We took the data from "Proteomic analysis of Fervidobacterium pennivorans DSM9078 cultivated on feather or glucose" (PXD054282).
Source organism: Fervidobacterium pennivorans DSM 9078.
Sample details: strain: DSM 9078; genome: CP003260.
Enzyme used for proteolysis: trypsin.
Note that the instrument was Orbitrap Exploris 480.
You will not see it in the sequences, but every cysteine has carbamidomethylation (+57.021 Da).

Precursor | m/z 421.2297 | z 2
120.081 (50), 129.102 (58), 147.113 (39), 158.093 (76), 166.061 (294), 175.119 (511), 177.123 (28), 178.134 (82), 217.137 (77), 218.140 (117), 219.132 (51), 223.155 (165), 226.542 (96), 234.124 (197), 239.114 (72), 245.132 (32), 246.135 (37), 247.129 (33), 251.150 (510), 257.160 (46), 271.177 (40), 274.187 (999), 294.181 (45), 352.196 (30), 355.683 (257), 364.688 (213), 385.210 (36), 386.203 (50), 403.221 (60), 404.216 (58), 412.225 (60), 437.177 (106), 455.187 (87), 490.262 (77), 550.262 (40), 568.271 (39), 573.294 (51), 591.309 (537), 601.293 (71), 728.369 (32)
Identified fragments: [(175.119, "y1"), (274.187, "y2"), (490.262, "y4"), (591.309, "y5"), (728.369, "y6"), (364.688, "y6^2"), (251.150, "b2"), (352.196, "b3"), (568.271, "b5"), (158.093, "y1-17"), (257.160, "y2-17"), (573.294, "y5-18"), (355.683, "y6-18^2"), (550.262, "b5-18"), (223.155, "a2"), (412.225, "p-18^2"), (239.114, "internal HT"), (455.187, "internal HTTD")]
Leading candidate: LHTTDVR
Probability correct: 0.99
Lower-ranked matches: none in contention
Chemical formula: C35H60N12O12
Calculated monoisotopic mass: 840.4454 Da
Error: -0.6 ppm
Share of listed intensity explained: 70%
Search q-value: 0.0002
Protein match: Uridine kinase (Ferpe_0373, H9UAH0)
Location: 438-444
Organism: Fervidobacterium pennivorans
Measured neutral mass: 840.445 Da
Stretches of unproven order: T4-D5